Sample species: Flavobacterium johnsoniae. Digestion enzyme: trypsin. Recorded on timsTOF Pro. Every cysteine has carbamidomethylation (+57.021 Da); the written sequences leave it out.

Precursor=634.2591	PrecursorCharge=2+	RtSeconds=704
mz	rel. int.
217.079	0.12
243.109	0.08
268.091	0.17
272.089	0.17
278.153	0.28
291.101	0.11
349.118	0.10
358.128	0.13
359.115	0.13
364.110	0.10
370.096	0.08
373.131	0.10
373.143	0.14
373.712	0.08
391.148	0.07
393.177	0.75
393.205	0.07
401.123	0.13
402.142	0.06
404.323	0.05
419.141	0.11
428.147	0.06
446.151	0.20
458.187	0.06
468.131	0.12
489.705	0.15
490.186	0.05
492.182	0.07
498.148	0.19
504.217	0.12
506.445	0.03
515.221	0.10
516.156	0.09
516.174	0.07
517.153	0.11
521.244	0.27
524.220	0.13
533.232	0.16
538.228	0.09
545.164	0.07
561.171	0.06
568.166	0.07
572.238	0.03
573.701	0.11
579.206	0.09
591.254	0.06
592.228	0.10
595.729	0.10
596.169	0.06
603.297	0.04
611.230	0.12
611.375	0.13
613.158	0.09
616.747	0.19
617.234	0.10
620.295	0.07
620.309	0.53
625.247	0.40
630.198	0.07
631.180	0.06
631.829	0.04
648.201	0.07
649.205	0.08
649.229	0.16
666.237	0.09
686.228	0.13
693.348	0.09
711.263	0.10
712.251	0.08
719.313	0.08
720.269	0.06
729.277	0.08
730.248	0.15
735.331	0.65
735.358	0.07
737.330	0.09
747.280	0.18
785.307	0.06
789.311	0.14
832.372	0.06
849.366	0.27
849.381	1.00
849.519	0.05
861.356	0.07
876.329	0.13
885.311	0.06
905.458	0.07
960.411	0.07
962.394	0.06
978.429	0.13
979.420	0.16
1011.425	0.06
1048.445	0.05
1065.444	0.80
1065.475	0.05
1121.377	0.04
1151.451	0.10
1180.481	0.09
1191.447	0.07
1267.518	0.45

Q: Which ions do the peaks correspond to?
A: b3-H2O+ at 272.089; y2+ at 278.153; a4+ at 391.148; y3+ at 393.177; b4-H2O+ at 401.123; b4+ at 419.141; int(DSEN) at 446.151; int(ENDV) at 458.187; y8++ at 489.705; y4-NH3+ at 504.217; b5-NH3+ at 516.156; y4+ at 521.244; y9-H2O++ at 524.220; y9++ at 533.232; y5+ at 620.309; p-H2O++ at 625.247; b6-H2O+ at 630.198; b6-NH3+ at 631.180; b6+ at 648.201; b7-H2O+ at 729.277; b7-NH3+ at 730.248; y6+ at 735.331; b7+ at 747.280; y7+ at 849.381; y8-H2O+ at 960.411; y8+ at 978.429; y9-NH3+ at 1048.445; y9+ at 1065.444; y10+ at 1180.481; p+ at 1267.518

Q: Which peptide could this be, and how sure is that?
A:
1. SDSENDVQDMK 99%

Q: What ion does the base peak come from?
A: At m/z 849.381 the ion is y7+, which denotes the last 7 residues (NDVQDMK), charge 1+.

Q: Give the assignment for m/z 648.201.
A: That peak, m/z 648.201, is b6+: the first 6 residues (SDSEND), charge 1+.